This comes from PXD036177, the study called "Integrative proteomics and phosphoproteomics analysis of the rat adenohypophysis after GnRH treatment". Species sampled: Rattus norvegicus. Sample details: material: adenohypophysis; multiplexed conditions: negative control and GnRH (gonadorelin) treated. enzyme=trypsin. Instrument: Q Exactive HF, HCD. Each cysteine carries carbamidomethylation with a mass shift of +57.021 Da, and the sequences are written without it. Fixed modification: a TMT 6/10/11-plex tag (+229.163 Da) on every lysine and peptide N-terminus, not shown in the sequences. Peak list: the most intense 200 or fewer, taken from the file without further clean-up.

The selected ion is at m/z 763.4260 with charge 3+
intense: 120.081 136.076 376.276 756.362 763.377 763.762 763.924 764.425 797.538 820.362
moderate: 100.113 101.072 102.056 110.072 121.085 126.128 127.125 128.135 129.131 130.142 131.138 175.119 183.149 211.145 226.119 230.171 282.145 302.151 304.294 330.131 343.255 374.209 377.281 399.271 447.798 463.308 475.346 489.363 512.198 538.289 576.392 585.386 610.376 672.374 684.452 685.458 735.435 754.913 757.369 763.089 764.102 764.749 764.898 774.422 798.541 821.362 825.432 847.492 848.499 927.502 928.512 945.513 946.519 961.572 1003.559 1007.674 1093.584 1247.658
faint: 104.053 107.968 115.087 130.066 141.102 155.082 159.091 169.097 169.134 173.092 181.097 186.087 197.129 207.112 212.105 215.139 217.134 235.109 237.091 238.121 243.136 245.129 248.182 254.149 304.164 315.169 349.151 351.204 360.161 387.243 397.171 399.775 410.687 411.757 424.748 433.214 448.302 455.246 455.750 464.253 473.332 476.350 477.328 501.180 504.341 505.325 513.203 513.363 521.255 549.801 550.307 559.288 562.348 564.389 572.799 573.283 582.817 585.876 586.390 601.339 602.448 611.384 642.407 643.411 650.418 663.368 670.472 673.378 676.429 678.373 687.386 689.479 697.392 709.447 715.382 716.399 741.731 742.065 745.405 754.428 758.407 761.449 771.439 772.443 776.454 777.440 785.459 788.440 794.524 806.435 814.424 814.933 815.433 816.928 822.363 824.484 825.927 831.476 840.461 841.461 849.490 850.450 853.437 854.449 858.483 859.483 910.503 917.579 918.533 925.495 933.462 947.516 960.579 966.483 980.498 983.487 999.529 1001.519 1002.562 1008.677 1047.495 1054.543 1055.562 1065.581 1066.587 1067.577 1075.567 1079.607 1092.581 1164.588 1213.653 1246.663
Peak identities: 175.119 (y1), 521.255 (y4), 820.362 (y7), 410.687 (y7++), 933.462 (y8), 1047.495 (y9), 585.386 (b3), 684.452 (b4), 797.538 (b5), 1007.674 (b7), 756.362 (y7-CH4SO), 349.151 (internal-YAN), 374.209 (internal-PIY), 559.288 (internal-PIYAN), 672.374 (internal-PIYANL), 101.072 (imm Q), 102.056 (imm E), 104.053 (imm M), 136.076 (imm Y), 230.171 (tag ion), 126.128 (reporter ion), 127.125 (reporter ion), 128.135 (reporter ion), 129.131 (reporter ion), 130.142 (reporter ion), 131.138 (reporter ion), 586.390 (b3 isotope), 673.378 (internal-PIYANL isotope), 685.458 (b4 isotope), 757.369 (y7-CH4SO isotope), 798.541 (b5 isotope), 821.362 (y7 isotope), 822.363 (y7 2nd isotope), 1008.677 (b7 isotope)
ID: ELLVLPIYANLPSDM(+15.99)QAR
Match confidence: 98%
Modified residues: oxidation on M15; Elemental formula: C100[13C]4H171N24[15N]O30S; Bond coverage: 9 of 17; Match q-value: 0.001; Protein: Pre-mRNA-splicing factor ATP-dependent RNA helicase DHX16 (Dhx16, A0A9K3Y7B8); Stretches of unproven order: E1-L3, P6-I7, Y8-A9, P12-D14, M15-A17